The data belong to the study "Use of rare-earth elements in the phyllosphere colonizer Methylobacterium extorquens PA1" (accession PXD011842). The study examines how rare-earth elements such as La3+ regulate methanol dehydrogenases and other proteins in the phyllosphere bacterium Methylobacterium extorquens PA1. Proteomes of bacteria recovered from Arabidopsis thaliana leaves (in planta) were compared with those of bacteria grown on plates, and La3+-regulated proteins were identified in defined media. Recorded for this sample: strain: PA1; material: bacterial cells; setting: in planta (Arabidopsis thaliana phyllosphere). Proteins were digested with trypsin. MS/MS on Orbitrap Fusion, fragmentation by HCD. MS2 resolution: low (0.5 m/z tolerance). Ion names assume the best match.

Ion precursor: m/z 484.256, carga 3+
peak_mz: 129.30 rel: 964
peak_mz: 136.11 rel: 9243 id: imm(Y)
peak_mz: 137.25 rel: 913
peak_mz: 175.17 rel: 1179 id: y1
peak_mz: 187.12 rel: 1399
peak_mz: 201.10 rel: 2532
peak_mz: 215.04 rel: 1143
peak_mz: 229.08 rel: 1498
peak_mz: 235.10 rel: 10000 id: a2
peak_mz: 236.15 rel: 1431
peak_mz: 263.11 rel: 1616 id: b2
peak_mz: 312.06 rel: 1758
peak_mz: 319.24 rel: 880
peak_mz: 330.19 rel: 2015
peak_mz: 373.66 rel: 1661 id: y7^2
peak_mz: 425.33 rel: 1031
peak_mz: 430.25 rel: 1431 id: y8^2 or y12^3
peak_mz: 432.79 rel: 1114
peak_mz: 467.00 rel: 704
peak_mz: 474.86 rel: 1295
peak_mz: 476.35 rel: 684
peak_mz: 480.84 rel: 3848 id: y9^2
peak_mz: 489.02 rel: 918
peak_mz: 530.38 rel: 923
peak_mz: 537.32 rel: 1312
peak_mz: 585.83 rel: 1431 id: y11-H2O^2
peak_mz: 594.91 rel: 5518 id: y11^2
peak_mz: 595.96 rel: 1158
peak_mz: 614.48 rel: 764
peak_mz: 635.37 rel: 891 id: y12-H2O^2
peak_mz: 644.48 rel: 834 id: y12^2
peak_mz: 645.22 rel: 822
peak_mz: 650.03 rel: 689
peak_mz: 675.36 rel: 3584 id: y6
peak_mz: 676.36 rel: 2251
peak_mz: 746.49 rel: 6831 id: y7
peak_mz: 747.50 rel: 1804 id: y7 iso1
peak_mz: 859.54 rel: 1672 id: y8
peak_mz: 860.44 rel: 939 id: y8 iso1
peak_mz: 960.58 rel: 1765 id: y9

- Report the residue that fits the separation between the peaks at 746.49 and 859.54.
  Taking the difference yields 113.05, in agreement with leucine or isoleucine (L/I), residue mass 113.08.

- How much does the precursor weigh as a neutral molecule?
  Computed: 1449.746 Da. Method: (m/z − 1.00728) × 3.

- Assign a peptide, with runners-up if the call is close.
  YVDLTIAGEKADR
ID confidence: near certain, 99%